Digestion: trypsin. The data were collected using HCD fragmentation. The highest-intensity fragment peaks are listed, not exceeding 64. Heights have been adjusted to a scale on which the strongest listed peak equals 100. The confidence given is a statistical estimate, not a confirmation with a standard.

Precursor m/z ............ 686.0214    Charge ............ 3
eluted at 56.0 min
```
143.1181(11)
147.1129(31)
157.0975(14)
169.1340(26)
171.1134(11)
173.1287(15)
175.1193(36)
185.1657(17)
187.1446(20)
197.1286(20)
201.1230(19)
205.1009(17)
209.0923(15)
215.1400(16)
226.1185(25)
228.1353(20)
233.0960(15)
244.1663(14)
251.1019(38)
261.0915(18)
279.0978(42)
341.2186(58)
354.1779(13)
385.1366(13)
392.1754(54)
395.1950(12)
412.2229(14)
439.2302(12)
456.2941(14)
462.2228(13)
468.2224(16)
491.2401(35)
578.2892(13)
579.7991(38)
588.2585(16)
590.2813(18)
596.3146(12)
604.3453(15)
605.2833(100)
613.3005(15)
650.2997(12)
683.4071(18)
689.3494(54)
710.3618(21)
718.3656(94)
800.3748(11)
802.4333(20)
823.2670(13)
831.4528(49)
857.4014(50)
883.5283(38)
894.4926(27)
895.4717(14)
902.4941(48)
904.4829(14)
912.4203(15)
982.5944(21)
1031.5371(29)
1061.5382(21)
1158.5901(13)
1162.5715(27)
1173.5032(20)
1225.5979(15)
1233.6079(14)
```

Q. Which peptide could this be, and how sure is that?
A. NKPAGQNLAMEALLNVGC[Carbamidomethyl]R 99%

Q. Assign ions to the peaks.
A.
  157.0975 int(VG)
  175.1193 y1
  226.1185 b2-NH3
  228.1353 int(NL)
  233.0960 int(ME-CO)
  261.0915 int(ME)
  341.2186 int(LLN)
  354.1779 int(PAGQ)
  392.1754 y3
  412.2229 b8^2+
  439.2302 b9-NH3^2+
  468.2224 int(PAGQN)
  491.2401 y4
  588.2585 y5-NH3
  596.3146 b6
  605.2833 y5
  613.3005 b12^2+
  710.3618 b7
  718.3656 y6
  831.4528 y7
  894.4926 b9
  902.4941 y8
  1031.5371 y9
  1162.5715 y10
  1225.5979 b12
  1233.6079 y11